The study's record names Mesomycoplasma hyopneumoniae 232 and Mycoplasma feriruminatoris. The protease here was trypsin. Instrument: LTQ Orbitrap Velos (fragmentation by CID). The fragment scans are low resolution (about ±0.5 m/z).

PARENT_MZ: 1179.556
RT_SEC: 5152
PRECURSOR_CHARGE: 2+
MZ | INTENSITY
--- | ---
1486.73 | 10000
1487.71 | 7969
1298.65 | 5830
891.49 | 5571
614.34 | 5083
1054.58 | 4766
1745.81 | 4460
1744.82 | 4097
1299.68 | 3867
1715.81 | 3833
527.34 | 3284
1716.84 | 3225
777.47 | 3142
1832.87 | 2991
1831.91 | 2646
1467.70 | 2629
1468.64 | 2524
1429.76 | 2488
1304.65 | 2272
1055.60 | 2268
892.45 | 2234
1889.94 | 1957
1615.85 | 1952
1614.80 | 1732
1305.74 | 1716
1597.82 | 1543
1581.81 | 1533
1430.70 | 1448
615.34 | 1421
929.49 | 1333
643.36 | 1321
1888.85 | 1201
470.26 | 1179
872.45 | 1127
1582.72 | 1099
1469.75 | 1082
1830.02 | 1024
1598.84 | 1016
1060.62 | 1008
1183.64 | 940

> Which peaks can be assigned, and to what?
y4 = 470.26; y5 = 527.34; y6 = 614.34; y7 = 777.47; y8 = 891.49; y9 = 1054.58; y10 = 1183.64; y11 = 1298.65; y12 = 1429.76; y13 = 1486.73; y14 = 1614.80; y15 = 1715.81; b6 = 643.36; b8 = 872.45; b9 = 929.49; b10 = 1060.62; b12 = 1304.65; b13 = 1467.70; b14 = 1581.81; b15 = 1744.82; b16 = 1831.91; b17 = 1888.85; y14-17 = 1597.82; y6 13C = 615.34; y8 13C = 892.45; y9 13C = 1055.60; y11 13C = 1299.68; b12 13C = 1305.74; y12 13C = 1430.70; b13 13C = 1468.64; y13 13C = 1487.71; b14 13C = 1582.72; y14-17 13C = 1598.84; y14 13C = 1615.85; y15 13C = 1716.84; b15 13C = 1745.81; b16 13C = 1832.87

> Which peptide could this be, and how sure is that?
MVVAEITQGMDEYNYSGPVVR
How sure: confident
Next best: n/a

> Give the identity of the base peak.
The peak at m/z 1486.73 comes from y13, that is, the last 13 residues (GMDEYNYSGPVVR), charge 1+.